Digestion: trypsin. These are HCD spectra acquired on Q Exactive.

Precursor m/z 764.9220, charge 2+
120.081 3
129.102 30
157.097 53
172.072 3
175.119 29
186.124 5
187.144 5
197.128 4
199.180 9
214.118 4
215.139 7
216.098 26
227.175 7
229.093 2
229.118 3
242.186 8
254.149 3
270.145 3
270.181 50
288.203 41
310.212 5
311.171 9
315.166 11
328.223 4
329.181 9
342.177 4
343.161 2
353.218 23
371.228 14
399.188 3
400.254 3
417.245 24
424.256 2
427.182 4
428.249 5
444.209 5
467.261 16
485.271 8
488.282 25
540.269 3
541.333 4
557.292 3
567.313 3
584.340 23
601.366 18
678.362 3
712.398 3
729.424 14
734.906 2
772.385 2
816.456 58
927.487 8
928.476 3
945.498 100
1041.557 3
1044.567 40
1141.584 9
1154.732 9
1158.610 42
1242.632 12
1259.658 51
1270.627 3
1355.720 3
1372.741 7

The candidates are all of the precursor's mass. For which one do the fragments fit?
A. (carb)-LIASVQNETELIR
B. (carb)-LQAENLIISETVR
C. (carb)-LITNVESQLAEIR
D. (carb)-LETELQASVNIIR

Option C, (carb)-LITNVESQLAEIR.

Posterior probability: 0.85
Matched peaks: 175.119 is y1 | 288.203 is y2 | 417.245 is y3 | 488.282 is y4 | 601.366 is y5 | 729.424 is y6 | 816.456 is y7 | 945.498 is y8 | 1044.567 is y9 | 1158.610 is y10 | 1259.658 is y11 | 1372.741 is y12 | 157.097 is b1 | 270.181 is b2 | 371.228 is b3 | 485.271 is b4 | 584.340 is b5 | 928.476 is b8 | 1041.557 is b9 | 712.398 is y6-NH3 | 927.487 is y8-H2O | 1141.584 is y10-NH3 | 1242.632 is y11-NH3 | 1355.720 is y12-NH3 | 678.362 is y12-NH3^2+ | 353.218 is b3-H2O | 467.261 is b4-H2O | 567.313 is b5-NH3 | 129.102 is a1 | 242.186 is a2 | 186.124 is NV-CO internal | 187.144 is IT-CO internal | 197.128 is IT-H2O internal | 214.118 is NV internal | 215.139 is IT internal | 216.098 is TN internal | 229.118 is VE internal | 311.171 is ITN-H2O internal | 315.166 is TNV internal | 329.181 is ITN internal | 343.161 is NVE internal | 428.249 is ITNV internal | 444.209 is TNVE internal